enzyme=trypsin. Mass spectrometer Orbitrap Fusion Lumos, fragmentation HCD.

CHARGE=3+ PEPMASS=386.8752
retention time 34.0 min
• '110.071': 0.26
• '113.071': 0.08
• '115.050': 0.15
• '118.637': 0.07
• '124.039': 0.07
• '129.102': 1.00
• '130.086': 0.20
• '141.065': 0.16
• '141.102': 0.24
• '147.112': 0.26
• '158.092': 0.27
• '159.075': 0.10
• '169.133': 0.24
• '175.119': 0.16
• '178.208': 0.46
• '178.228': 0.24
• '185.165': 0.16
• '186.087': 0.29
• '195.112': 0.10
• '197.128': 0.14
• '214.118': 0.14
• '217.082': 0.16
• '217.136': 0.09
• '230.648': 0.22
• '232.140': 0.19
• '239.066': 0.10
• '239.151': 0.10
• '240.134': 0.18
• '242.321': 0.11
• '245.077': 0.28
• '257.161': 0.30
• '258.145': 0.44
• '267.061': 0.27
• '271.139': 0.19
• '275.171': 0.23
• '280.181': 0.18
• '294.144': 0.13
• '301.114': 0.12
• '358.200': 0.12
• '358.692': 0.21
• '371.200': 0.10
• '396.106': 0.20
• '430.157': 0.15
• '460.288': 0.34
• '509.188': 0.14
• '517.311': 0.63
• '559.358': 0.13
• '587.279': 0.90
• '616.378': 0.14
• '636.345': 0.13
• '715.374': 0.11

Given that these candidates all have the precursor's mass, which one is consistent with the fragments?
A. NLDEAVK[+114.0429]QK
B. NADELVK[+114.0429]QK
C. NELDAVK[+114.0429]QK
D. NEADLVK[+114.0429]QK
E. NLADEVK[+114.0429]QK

The answer is B.

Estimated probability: 0.99
Interpreted peaks: y1-H2O at 129.10, y1-NH3 at 130.09, y1 at 147.11, a2 at 158.09, b2 at 186.09, y2-H2O at 257.16, y2-NH3 at 258.15, y2 at 275.17, b3 at 301.11, b4 at 430.16, y3 at 517.31, y4 at 616.38